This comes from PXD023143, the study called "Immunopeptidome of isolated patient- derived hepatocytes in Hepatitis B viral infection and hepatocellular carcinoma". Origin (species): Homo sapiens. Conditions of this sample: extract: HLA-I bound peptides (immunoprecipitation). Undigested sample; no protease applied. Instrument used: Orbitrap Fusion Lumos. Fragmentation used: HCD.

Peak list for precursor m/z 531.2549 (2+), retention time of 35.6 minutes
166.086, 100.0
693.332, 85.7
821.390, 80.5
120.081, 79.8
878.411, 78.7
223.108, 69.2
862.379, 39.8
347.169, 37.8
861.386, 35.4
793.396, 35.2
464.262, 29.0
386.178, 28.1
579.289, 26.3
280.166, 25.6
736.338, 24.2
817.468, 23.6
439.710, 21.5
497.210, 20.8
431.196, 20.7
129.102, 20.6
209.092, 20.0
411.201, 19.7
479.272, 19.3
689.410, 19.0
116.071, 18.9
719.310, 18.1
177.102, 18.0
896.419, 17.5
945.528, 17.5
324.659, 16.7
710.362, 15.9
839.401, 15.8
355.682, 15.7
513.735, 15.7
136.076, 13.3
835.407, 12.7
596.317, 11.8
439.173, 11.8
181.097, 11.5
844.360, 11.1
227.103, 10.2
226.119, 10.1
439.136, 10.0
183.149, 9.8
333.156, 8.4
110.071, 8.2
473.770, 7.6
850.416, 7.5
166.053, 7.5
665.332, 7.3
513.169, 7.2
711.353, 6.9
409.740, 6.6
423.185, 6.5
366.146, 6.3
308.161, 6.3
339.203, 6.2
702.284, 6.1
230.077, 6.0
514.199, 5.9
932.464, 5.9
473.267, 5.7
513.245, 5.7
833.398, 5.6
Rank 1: EPVRDNQGF
Confidence: 0.99
Alternative assignments: none
Molecular formula: C45H68N14O16 | Bonds covered: 5 of 8 | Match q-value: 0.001 | Protein match: Long-chain fatty acid transport protein 5 (SLC27A5, Q9Y2P5) | Residues: 475-483 | Order not fixed by the main ion series: R4-Q7
Explained peaks:
166.086, 100.0 y1
693.332, 85.7 b6-H2O
821.390, 80.5 b7-H2O
120.081, 79.8 immonium F
878.411, 78.7 b8-H2O
223.108, 69.2 y2
862.379, 39.8 n/a
347.169, 37.8 b6-H2O^2
861.386, 35.4 n/a
793.396, 35.2 n/a
464.262, 29.0 b4-H2O
386.178, 28.1 internal RDN
579.289, 26.3 b5-H2O
280.166, 25.6 n/a
736.338, 24.2 y6
817.468, 23.6 n/a
439.710, 21.5 b8-H2O^2
497.210, 20.8 n/a
431.196, 20.7 n/a
129.102, 20.6 n/a
209.092, 20.0 b2-H2O
411.201, 19.7 b7-H2O^2
479.272, 19.3 n/a
689.410, 19.0 n/a
116.071, 18.9 n/a
719.310, 18.1 y6-NH3
177.102, 18.0 n/a
896.419, 17.5 b8
945.528, 17.5 n/a
324.659, 16.7 n/a
710.362, 15.9 internal PVRDNQ
839.401, 15.8 b7
355.682, 15.7 n/a
513.735, 15.7 n/a
136.076, 13.3 n/a
835.407, 12.7 y7
596.317, 11.8 n/a
439.173, 11.8 n/a
181.097, 11.5 n/a
844.360, 11.1 n/a
227.103, 10.2 b2
226.119, 10.1 n/a
439.136, 10.0 n/a
183.149, 9.8 n/a
333.156, 8.4 y3-H2O
110.071, 8.2 n/a
473.770, 7.6 n/a
850.416, 7.5 n/a
166.053, 7.5 n/a
665.332, 7.3 n/a
513.169, 7.2 n/a
711.353, 6.9 n/a
409.740, 6.6 n/a
423.185, 6.5 n/a
366.146, 6.3 n/a
308.161, 6.3 b3-H2O
339.203, 6.2 n/a
702.284, 6.1 n/a
230.077, 6.0 internal DN
514.199, 5.9 n/a
932.464, 5.9 y8
473.267, 5.7 n/a
513.245, 5.7 n/a
833.398, 5.6 n/a